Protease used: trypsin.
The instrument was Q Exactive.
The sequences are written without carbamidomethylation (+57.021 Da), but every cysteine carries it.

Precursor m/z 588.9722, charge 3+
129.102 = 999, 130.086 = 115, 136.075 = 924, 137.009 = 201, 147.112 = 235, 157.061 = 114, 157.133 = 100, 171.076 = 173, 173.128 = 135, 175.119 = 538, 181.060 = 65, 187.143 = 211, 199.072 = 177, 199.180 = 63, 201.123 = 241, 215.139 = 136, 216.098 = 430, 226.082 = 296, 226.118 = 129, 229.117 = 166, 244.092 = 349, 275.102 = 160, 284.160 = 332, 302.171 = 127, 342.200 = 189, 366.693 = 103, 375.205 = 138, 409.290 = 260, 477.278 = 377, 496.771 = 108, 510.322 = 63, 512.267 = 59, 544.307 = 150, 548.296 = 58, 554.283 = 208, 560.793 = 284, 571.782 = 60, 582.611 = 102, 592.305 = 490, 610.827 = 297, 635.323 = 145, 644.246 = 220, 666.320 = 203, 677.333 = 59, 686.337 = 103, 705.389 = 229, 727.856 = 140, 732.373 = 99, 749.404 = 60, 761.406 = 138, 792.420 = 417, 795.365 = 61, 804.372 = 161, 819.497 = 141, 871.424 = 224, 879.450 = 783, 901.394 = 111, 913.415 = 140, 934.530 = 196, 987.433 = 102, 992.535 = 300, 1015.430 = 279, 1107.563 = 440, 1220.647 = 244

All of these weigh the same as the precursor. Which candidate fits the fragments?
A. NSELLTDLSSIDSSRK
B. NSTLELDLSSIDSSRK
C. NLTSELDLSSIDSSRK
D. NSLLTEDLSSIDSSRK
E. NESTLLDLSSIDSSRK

Final answer: E, NESTLLDLSSIDSSRK. b and y ions that find a matching peak: 10 for A, 12 for B, 12 for C, 10 for D and 14 for E.

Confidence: secure, 99%
Fragment annotation: y1-18 at 129.102; y1-17 at 130.086; y1 at 147.112; a2 at 216.098; b2-18 at 226.082; b2 at 244.092; internal STL-18 at 284.160; internal STL at 302.171; internal LLD at 342.200; y4 at 477.278; y9^2 at 496.771; y10^2 at 554.283; y5 at 592.305; y11^2 at 610.827; y6 at 705.389; y14^2 at 761.406; y7 at 792.420; y8 at 879.450; y9 at 992.535; y10 at 1107.563; y11 at 1220.647